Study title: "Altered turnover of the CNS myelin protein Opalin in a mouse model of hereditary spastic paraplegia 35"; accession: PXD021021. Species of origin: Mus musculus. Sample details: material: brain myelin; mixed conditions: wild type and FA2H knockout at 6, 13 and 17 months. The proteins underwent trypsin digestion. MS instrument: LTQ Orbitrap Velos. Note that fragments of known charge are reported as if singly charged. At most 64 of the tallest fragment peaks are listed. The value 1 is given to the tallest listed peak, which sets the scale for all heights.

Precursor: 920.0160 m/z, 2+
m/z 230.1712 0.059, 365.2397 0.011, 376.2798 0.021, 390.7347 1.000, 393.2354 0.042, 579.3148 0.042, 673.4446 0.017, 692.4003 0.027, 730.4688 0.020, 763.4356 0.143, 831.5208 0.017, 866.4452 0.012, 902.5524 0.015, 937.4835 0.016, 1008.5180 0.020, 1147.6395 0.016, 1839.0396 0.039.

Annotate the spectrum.
whole tag: 230.1712
a1: 365.2397
y1: 376.2798
b1: 393.2354
b2: 579.3148
y4: 673.4446
b3: 692.4003
y5: 730.4688
y6: 831.5208
b4: 866.4452
y7: 902.5524
b5: 937.4835
b6: 1008.5180
y9: 1147.6395
p: 1839.0396

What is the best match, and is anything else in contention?
#1 [TMT6plex]-YWLC[Propionamide]AATGPSIK[TMT6plex]	0.99

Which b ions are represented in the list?
b1, b2, b3, b4, b5 and b6.

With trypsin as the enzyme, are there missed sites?
No missed cleavages.

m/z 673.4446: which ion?
m/z 673.4446 is y4: the last 4 residues (PSIK), charge 1+.